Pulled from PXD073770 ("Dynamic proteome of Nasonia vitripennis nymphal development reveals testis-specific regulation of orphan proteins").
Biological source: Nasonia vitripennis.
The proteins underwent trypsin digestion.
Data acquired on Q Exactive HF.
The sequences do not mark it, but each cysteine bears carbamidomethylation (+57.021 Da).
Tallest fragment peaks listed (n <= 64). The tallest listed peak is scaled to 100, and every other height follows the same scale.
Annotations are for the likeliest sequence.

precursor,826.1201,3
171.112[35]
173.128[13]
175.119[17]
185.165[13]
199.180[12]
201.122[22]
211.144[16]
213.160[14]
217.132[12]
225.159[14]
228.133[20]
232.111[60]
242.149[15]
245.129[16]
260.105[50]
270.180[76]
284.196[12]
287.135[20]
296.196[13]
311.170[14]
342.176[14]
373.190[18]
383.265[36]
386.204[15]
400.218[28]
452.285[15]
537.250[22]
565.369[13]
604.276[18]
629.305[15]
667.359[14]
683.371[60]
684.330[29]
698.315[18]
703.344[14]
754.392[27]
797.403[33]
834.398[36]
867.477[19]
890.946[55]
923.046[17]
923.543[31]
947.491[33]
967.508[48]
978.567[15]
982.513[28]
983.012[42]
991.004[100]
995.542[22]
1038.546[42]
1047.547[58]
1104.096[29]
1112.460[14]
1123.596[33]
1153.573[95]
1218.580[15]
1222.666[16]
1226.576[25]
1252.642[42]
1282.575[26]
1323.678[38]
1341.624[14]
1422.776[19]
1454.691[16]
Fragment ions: b2 = 171.112, b3 = 270.180, b4 = 383.265, b6-H2O = 565.369, y5 = 698.315, y14²⁺ = 834.398, y15²⁺ = 890.946, y16²⁺ = 947.491, y17²⁺ = 991.004, y18-H2O²⁺ = 1038.546, y18²⁺ = 1047.547, y19²⁺ = 1104.096, y10 = 1226.576, y12 = 1454.691
Interpretation: GLVLLSIINVIDGSRLDYCVEK [0.99]
Modified residues: only the fixed ones
Formula: C110H186N28O34S
Monoisotopic mass: 2475.3407 Da
Precursor error: -0.9 ppm
Matched intensity: 32%
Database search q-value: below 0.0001
Species: Nasonia vitripennis
Order not shown by the fragments: G1-L2, N9-V10, I11-D12, G13-D17, Y18-K22
Probably co-isolated: ISQAVDAGIIFSTDSK [z=2] - b2 = 201.122, b4 = 400.218, y5 = 537.250, y7 = 797.403, y9 = 967.508, y11 = 1153.573, y12 = 1252.642, y13 = 1323.678